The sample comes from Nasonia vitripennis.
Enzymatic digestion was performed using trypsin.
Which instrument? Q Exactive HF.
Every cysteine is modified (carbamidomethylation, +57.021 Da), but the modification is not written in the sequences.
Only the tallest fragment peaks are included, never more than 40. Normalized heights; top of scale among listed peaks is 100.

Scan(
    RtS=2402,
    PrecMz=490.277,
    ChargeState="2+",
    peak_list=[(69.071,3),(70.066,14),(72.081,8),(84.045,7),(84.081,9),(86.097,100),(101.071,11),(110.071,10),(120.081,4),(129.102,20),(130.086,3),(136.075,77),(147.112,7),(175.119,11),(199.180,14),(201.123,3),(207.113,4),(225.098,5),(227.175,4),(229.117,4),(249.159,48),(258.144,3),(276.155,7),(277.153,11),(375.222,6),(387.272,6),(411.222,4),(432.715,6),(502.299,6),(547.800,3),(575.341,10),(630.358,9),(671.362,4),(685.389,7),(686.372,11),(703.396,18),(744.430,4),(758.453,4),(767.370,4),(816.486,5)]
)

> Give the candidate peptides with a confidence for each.
#1 YLQSLVEK | 0.99

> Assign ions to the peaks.
72.081: V immonium
84.045: E-H2O immonium
84.081: K-NH3 immonium
86.097: L/I immonium
101.071: Q immonium
129.102: y1-H2O
130.086: y1-NH3
136.075: Y immonium
147.112: y1
201.123: internal SL
229.117: internal VE
249.159: a2
258.144: y2-H2O
276.155: y2
277.153: b2
375.222: y3
575.341: y5
685.389: y6-H2O
686.372: y6-NH3
703.396: y6
816.486: y7

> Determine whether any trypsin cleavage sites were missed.
Count: 0.

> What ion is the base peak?
The annotation at m/z 86.097 is L/I immonium, which stands for the immonium ion of leucine or isoleucine.

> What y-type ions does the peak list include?
y1, y2, y3, y5, y6 and y7.